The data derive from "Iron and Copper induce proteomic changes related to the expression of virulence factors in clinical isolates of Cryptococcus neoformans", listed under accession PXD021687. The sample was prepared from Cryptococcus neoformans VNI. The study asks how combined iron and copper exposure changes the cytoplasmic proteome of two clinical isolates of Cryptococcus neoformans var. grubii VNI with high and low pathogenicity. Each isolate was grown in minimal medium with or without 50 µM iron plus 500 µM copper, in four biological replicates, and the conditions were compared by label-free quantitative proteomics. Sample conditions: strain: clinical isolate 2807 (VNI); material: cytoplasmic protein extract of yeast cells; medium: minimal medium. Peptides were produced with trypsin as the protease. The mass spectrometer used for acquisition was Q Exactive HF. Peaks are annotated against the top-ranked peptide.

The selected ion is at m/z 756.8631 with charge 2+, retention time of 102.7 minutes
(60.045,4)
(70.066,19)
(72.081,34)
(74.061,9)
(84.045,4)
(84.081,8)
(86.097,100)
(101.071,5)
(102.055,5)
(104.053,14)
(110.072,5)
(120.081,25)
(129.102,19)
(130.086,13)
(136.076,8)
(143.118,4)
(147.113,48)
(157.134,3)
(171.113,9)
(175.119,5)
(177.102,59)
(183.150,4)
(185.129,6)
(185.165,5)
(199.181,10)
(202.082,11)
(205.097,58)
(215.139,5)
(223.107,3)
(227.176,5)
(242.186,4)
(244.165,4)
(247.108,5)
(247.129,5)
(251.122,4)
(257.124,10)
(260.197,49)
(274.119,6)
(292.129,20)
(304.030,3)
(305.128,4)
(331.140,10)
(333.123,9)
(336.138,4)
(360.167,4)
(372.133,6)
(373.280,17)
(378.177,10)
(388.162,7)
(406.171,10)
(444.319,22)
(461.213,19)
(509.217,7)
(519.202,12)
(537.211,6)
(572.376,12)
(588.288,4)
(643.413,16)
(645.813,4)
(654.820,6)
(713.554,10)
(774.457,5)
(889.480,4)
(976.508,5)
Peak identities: {"147.113": "y1 +K", "260.197": "y2 +L", "373.280": "y3 +I", "444.319": "y4 +A", "572.376": "y5 +Q", "643.413": "y6 +A", "774.457": "y7 +M", "889.480": "y8 +D", "976.508": "y9 +S", "654.820": "y13²⁺", "205.097": "b2 +GF", "292.129": "b3 +S", "406.171": "b5 +GG", "537.211": "b6 +M", "129.102": "y1-H2O", "130.086": "y1-NH3", "242.186": "y2-H2O", "645.813": "y13-H2O²⁺", "274.119": "b3-H2O", "331.140": "b4-H2O", "388.162": "b5-H2O", "519.202": "b6-H2O", "177.102": "a2", "378.177": "a5", "509.217": "a6", "157.134": "internal-AI-CO", "185.129": "internal-AI", "199.181": "internal-IL-CO", "202.082": "internal-SGG", "227.176": "internal-IL", "333.123": "internal-SGGM", "60.045": "Imm-S", "84.045": "Imm-Q-NH3", "84.081": "Imm-K-NH3", "86.097": "Imm-L/I", "101.071": "Imm-Q", "104.053": "Imm-M", "120.081": "Imm-F"}
First choice: GFSGGMSDMAQAILK (very strong)
Modifications: none; Calculated mass: 1511.7112 Da; From protein: Acetyl-CoA carboxylase/biotin carboxylase (CNAG_05759, J9VTZ1)